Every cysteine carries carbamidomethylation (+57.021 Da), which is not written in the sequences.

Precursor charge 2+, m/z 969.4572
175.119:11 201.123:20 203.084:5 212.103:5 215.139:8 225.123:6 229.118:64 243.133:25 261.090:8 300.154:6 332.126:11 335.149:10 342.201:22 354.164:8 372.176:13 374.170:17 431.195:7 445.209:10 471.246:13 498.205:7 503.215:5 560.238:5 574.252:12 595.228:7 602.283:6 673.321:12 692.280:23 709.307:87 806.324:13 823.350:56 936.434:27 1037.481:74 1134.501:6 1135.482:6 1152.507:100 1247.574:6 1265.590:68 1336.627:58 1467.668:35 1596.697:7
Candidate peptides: {"VELEMAIDTLNPNYCR": 0.99}
Modifications: only the fixed ones | Molecular formula: C82H132N22O28S2 | Monoisotopic mass: 1936.9023 Da | Error: -1.3 ppm | Bond coverage: 12 of 15 | Order taken from the database: V1-E2, P12-Y14
Annotated peaks: {"175.119": "y1", "335.149": "y2", "709.307": "y5", "823.350": "y6", "936.434": "y7", "1037.481": "y8", "1152.507": "y9", "1265.590": "y10", "1336.627": "y11", "1467.668": "y12", "1596.697": "y13", "229.118": "b2", "342.201": "b3", "471.246": "b4", "602.283": "b5", "673.321": "b6", "595.228": "y4-NH3", "692.280": "y5-NH3", "806.324": "y6-NH3", "1134.501": "y9-H2O", "1135.482": "y9-NH3", "1247.574": "y10-H2O", "201.123": "a2", "203.084": "int MA", "212.103": "int NP", "215.139": "int TL", "225.123": "int EL-H2O", "243.133": "int EL", "261.090": "int EM", "300.154": "int AID", "332.126": "int EMA", "354.164": "int ELE-H2O", "372.176": "int ELE", "431.195": "int MAID", "445.209": "int LEMA", "503.215": "int ELEM"}

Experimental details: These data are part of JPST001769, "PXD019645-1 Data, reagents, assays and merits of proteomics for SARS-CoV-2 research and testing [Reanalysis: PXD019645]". Proteolysis: trypsin. Measured on Orbitrap Fusion Lumos.